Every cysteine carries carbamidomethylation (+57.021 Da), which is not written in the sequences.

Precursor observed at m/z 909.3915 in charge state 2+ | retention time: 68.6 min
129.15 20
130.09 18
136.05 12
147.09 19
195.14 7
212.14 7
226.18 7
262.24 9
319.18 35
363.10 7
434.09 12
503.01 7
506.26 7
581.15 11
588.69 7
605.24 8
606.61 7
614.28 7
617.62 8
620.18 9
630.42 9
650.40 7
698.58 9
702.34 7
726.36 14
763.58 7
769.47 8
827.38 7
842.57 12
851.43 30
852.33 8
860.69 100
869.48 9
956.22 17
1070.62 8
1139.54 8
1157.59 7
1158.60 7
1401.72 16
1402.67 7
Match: RPLETETENS(+79.97)FDGDK
ID confidence: 99%
Mods: phosphorylation on S10; Formula: C72H113N20O33P; Theoretical neutral mass: 1816.7517 Da; Error: +9.2 ppm; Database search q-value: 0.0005; Source protein: CWF19-like protein DRN1 (DRN1, P53255); Protein positions: 233-247
Ion assignments: 147.09 [y1], 262.24 [y2], 319.18 [y3], 434.09 [y4], 581.15 [y5], 726.36 [b6], 827.38 [b7], 956.22 [b8], 1070.62 [b9], 650.40 [y6-H3PO4], 1139.54 [b10-H3PO4], 1401.72 [b12-H3PO4], 226.18 [a2], 129.15 [a1 or y1-H2O], 860.69 [parent-H3PO4++], 1402.67 [b12-H3PO4 M+1]

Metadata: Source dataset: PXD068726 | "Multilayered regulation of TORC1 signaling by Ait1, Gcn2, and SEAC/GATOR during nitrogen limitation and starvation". Sample organism: Saccharomyces cerevisiae. Digested with trypsin. These spectra were measured on Orbitrap Fusion Lumos. Fragments were measured at unit resolution, so match them within 0.5 m/z.